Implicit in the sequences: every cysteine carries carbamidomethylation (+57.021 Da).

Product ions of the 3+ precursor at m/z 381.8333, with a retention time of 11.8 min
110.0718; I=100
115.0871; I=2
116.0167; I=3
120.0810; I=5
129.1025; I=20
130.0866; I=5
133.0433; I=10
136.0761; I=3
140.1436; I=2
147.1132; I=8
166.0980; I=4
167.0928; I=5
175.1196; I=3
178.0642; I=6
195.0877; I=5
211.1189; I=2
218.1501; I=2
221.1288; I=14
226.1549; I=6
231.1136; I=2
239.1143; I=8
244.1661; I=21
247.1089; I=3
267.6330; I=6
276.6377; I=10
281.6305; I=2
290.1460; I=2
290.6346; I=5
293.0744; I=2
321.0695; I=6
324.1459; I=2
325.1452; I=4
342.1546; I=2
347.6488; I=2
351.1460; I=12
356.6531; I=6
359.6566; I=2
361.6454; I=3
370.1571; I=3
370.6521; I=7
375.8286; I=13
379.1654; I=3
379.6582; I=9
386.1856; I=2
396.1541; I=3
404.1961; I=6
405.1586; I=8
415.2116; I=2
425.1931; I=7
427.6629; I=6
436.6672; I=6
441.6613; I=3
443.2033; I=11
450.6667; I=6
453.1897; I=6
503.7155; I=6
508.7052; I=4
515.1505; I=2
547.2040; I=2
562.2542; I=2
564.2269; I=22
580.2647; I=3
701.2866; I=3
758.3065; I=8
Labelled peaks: 110.07 (immonium H) | 564.23 (y(4)) | 244.17 (y(2)) | 129.10 (y(1)-H2O) | 375.83 (parent-H2O+++) | 351.15 (y(5)++) | 443.20 (b(4)) | 133.04 (immonium C(cam)) | 379.66 (y(6)++) | 758.31 (y(6)) | 147.11 (y(1)) | 239.11 (b(2)) | 425.19 (b(4)-H2O) | 370.65 (b(6)++) | 321.07 (CC internal) | 503.72 (y(8)++) | 226.15 (y(2)-H2O) | 453.19 (y(7)++) | 450.67 (b(7)++) | 404.20 (y(3)) | 290.63 (b(5)++) | 130.09 (y(1)-NH3) | 120.08 (immonium F) | 167.09 (GH-CO internal) | 195.09 (GH internal) | 441.66 (b(7)-H2O++) | 580.26 (b(5)) | 361.65 (b(6)-H2O++) | 701.29 (y(5)) | 281.63 (b(5)-H2O++) | 386.19 (b(3)) | 415.21 (a(4)) | 562.25 (b(5)-H2O) | 342.15 (FGH internal) | 211.12 (a(2)) | 515.15 (GHCC internal) | 293.07 (CC-CO internal) | 547.20 (y(4)-NH3)
Assignment: HTFGHCCPK (0.99)
PTMs: only the fixed ones
Monoisotopic mass: 1142.4750 Da
Explained intensity: 76%
Bonds covered: 8 of 8
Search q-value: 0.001
Organism: Homo sapiens
Termini: one end was not made by the enzyme
Residues whose order the peaks leave open: none

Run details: The biological source of the sample is Homo sapiens. Proteins were subjected to digestion with trypsin. Precursors were fragmented using HCD; instrument: Q Exactive.